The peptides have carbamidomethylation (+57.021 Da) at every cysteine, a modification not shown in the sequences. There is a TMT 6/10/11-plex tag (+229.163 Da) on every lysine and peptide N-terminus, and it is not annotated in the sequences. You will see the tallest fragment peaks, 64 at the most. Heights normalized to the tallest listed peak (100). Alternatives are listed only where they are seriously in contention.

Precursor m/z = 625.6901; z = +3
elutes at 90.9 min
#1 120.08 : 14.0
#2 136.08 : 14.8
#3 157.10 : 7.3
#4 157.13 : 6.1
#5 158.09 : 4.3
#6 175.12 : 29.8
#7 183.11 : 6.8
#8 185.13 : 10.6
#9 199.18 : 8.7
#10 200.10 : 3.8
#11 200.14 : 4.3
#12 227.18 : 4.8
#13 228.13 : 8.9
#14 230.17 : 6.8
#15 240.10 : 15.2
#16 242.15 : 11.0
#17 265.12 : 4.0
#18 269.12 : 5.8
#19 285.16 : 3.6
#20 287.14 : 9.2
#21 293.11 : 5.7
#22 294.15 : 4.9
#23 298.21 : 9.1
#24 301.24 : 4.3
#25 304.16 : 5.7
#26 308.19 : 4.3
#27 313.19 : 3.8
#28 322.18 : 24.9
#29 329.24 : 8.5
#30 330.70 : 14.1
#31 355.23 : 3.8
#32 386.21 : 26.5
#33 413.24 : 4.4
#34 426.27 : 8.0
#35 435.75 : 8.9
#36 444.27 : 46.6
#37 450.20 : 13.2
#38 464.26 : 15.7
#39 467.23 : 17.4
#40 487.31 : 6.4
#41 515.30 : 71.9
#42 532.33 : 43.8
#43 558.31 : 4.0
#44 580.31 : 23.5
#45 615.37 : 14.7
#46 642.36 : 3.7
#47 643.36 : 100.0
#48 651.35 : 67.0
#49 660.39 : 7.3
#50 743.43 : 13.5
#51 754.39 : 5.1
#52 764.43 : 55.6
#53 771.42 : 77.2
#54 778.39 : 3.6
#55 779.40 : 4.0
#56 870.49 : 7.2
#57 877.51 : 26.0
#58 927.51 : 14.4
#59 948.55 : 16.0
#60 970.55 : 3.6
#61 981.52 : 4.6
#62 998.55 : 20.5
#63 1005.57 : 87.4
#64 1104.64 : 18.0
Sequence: VDAQQVGALIALYER 99%
PTMs: only the fixed ones
Calculated mass: 1874.0465 Da
Share of listed intensity explained: 80%
Bond coverage: 14 of 14
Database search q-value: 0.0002
Protein's organism: Synechococcus elongatus
Observed mass: 1874.048 Da
Fragment matches: b4 643.36, y9 1005.57, b5 771.42, b3 515.30, y5 651.35, y6 764.43, b2 444.27, y1 175.12, y7 877.51, y4 580.31, b8 998.55, y10 1104.64, y3 467.23, y8 948.55, Imm-Y 136.08, a4 615.37, b7 927.51, a5 743.43, y3-NH3 450.20, GAL internal 242.15, AL internal 185.13, y2-NH3 287.14, ALI internal 298.21, QV internal 228.13, LI-CO internal 199.18, b1 329.24, VG internal 157.10, b6 870.49, tag ion 230.17, a3 487.31, AL-CO internal 157.13, YE internal 293.11, y2 304.16, b5-NH3 754.39, LI internal 227.18, b8-NH3 981.52, y1-NH3 158.09, a1 301.24, QV-CO internal 200.14, YE-CO internal 265.12, GALI internal 355.23, AQ internal 200.10, QVG internal 285.16, a8 970.55

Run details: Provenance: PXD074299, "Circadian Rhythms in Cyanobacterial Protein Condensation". The sample under study is from Synechococcus elongatus PCC 7942 = FACHB-805. Experimental condition: strain: PCC 7942; time: dawn; extract: soluble supernatant fraction. Cleaved with trypsin. The instrument was Orbitrap Fusion Lumos, and the fragmentation method was HCD.